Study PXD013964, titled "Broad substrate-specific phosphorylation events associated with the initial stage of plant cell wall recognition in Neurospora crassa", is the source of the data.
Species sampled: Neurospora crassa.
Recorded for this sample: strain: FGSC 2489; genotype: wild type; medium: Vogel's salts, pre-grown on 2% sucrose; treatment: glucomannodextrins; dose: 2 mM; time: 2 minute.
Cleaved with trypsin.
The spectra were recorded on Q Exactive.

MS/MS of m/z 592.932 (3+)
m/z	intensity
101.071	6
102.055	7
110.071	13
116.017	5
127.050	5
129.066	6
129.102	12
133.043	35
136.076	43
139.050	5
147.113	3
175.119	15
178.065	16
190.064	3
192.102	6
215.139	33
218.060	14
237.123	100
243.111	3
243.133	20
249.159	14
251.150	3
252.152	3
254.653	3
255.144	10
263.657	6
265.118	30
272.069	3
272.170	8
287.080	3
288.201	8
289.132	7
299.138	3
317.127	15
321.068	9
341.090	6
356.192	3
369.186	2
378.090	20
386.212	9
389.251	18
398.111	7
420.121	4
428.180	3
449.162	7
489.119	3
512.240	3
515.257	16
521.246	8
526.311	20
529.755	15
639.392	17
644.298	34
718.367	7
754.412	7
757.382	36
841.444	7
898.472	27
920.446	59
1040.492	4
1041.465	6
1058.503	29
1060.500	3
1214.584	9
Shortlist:
  IEC[Carbamidomethyl]C[Carbamidomethyl]GVC[Carbamidomethyl]GSDIHTLR, high, 99%
Modified residues: carbamidomethylation on C3, carbamidomethylation on C4 and carbamidomethylation on C7; Intensity explained: 41%; Backbone bonds with an ion: 11 of 14; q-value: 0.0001; Protein: alcohol dehydrogenase (NADP(+)) (NCU08402, Q7SC51); Position in protein: 42-56; Species: Neurospora crassa; Residues the ladder does not order: I1-E2, G5-V6
Fragment ions: 175.119 = y1, 288.201 = y2, 389.251 = y3, 526.311 = y4, 263.657 = y4^2, 639.392 = y5, 754.412 = y6, 841.444 = y7, 898.472 = y8, 1058.503 = y9, 529.755 = y9^2, 1214.584 = y11, 243.133 = b2, 254.653 = y4-18^2, 255.144 = y4-17^2, 1040.492 = y9-18, 1041.465 = y9-17, 521.246 = y9-17^2, 215.139 = a2, 317.127 = C[Carbamidomethyl]GV internal, 378.090 = C[Carbamidomethyl]C[Carbamidomethyl]G internal, 102.055 = imm E, 110.071 = imm H, 133.043 = imm C(cam)